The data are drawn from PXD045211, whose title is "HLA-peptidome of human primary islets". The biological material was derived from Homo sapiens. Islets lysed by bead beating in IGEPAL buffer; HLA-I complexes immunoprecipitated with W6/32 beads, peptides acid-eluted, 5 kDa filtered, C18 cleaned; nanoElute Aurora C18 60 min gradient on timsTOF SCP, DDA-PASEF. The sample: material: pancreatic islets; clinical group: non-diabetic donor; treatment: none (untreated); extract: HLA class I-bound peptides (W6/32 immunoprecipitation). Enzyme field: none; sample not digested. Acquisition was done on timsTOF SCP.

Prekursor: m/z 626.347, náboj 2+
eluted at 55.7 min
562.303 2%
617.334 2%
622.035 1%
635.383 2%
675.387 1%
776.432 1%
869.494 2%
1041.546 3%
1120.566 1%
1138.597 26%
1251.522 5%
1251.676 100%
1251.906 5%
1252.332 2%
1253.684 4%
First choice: LPGDSFYIRAL [0.99]
Matched intensity: 84% | Backbone bonds with an ion: 4 of 10 | Neutral mass: 1250.679 Da
Peaks accounted for: 617.334 [p-H2O 2+] | 635.383 [y5] | 869.494 [y7] | 1041.546 [y9] | 1138.597 [y10] | 1251.676 [p]